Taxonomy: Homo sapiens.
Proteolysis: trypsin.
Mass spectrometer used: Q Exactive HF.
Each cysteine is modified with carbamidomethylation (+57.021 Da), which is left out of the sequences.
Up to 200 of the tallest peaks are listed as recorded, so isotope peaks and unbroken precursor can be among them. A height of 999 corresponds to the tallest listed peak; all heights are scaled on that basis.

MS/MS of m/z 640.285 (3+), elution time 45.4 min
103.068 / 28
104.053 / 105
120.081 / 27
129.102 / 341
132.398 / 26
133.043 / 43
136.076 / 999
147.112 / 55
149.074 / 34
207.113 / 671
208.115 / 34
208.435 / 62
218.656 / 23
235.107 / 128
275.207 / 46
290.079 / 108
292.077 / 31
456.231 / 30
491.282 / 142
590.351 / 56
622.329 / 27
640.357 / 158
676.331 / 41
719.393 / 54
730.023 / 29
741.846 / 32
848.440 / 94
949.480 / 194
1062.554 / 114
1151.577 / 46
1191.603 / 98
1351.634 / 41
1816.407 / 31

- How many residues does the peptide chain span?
  16 residues long.

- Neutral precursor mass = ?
  From (m/z − 1.00728) × 3 we get 1917.833 Da.

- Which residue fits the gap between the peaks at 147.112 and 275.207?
  That is a gap of 128.095, so it matches lysine (K) (residue mass 128.095).

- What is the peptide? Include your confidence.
  AYSDMCELTEEVSEKK (99%)

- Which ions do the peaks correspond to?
  147.112: y1
275.207: y2
491.282: y4
590.351: y5
719.393: y6
848.440: y7
949.480: y8
1062.554: y9
1191.603: y10
1351.634: y11
676.331: y11++
741.846: y12++
235.107: b2
129.102: y1-H2O
207.113: a2
290.079: int. CE
292.077: int. MC
104.053: imm M
133.043: imm C(cam)
136.076: imm Y
208.115: a2 13C

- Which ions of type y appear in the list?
  y1, y2, y4, y5, y6, y7, y8, y9, y10, y11 and y12.

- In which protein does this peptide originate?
  Regulator of microtubule dynamics protein 3 (RMDN3, Q96TC7), residues 283 to 298.

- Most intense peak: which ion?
  m/z 136.076 = imm Y; the immonium ion of tyrosine.

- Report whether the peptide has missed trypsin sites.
  1, after K15.